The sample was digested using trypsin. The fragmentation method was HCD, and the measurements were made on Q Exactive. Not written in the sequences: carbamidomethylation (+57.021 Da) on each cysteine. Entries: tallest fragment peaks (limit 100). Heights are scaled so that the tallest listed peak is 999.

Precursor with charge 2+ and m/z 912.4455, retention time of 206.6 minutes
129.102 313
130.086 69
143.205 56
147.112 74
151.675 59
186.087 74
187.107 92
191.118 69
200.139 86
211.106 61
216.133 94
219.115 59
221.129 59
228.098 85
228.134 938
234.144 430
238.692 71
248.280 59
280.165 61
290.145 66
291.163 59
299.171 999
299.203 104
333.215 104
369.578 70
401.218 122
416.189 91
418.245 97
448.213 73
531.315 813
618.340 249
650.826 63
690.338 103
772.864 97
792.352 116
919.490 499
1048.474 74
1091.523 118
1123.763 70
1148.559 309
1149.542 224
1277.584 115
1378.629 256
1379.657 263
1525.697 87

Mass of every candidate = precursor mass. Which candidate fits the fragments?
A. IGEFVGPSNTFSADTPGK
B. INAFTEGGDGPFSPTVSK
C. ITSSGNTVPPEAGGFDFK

B. Matched b and y fragment ions: 2 for A, 13 for B and 1 for C.

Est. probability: 0.99
Peak assignments:
ion	m/z
y1-18	129.102
y1-17	130.086
y1	147.112
NA internal	186.087
VS internal	187.107
a2	200.139
b2-17	211.106
y2-18	216.133
b2	228.134
y2	234.144
b3	299.171
y3	333.215
y5	531.315
y6	618.340
y9	919.490
y11	1091.523
y12	1148.559
y13	1277.584
y14	1378.629
y15	1525.697